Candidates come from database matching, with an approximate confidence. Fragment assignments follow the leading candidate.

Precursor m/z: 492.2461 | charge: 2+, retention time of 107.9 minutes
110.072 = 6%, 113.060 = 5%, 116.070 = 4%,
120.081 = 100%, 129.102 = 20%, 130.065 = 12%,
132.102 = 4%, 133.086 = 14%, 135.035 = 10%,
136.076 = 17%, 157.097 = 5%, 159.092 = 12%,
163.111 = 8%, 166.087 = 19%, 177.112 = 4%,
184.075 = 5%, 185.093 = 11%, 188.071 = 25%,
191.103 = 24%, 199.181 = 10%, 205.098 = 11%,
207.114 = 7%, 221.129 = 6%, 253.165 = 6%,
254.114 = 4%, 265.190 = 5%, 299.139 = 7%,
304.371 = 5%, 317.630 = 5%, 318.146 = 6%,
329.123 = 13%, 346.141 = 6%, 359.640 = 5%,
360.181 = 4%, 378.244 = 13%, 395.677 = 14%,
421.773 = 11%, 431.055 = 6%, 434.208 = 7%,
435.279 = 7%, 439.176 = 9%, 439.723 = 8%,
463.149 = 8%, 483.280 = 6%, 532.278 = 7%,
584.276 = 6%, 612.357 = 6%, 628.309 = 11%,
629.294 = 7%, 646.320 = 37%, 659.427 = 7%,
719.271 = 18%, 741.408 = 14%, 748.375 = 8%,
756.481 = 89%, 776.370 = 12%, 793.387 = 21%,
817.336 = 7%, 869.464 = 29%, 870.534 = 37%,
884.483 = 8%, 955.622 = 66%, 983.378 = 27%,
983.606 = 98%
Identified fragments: 120.081 = imm. F | 646.320 = b6 | 191.103 = y2 | 793.387 = b7 | 185.093 = b2 | 628.309 = b6-H2O | 532.278 = b5 | 629.294 = b6-NH3 | 434.208 = y4-H2O | 157.097 = a2 | 254.114 = b3-H2O
Peptide: SPSIFNFTA
Probability: 0.95
Not ruled out: -
Calculated monoisotopic mass: 982.4760 Da
Mass error: +1.7 ppm
Explained intensity: 23%
Cleavages seen: 4 of 8
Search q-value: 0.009
Protein match: La-related protein 4B (LARP4B, Q92615)
Protein positions: 434-442
Taxon: Homo sapiens
Precursor neutral mass: 982.478 Da

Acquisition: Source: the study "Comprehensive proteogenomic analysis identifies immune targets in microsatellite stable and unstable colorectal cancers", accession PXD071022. Sample origin: Homo sapiens. Conditions of this sample: material: primary tumor tissue (colon); clinical group: colorectal adenocarcinoma; extract: HLA class I peptides (W6/32 immunoprecipitation). Proteolytic digestion was not part of the sample preparation. Run on Orbitrap Ascend.